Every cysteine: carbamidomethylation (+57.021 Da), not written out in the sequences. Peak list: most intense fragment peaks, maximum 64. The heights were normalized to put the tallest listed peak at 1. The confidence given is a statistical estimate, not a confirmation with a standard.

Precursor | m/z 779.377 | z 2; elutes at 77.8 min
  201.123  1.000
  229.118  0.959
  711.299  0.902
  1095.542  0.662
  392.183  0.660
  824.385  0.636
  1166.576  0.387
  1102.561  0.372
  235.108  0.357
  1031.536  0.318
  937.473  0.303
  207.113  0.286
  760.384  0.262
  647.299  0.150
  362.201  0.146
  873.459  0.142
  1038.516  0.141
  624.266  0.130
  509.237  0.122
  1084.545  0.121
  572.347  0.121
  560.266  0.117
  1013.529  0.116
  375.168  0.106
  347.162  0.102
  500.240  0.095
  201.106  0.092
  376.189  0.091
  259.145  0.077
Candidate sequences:
- DLYAGTLLSDM[+15.9949]SQK	99%
Calculated monoisotopic mass: 1556.7392 Da | Cleavages seen: 10 of 13 | Precursor neutral mass: 1556.739 Da
Fragment assignments: 201.123 -> a2, 229.118 -> b2, 711.299 -> y6, 1095.542 -> y10, 392.183 -> b3, 824.385 -> y7, 1166.576 -> y11, 235.108 -> internal YA, 1031.536 -> y10-CH4SO, 937.473 -> y8, 207.113 -> internal YA-CO, 760.384 -> y7-CH4SO, 647.299 -> y6-CH4SO, 362.201 -> y3, 1038.516 -> y9, 624.266 -> y5, 509.237 -> y4, 560.266 -> y5-CH4SO

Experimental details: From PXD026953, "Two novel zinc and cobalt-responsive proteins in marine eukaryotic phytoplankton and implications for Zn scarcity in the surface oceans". Recorded for this sample: organism: Thalassiosira pseudonana; strain: CCMP1335; material: whole cells; treatment: cobalt added (no zinc); time: log phase; medium: EDTA-buffered trace metal seawater medium. The proteins underwent trypsin digestion. Run on Q Exactive.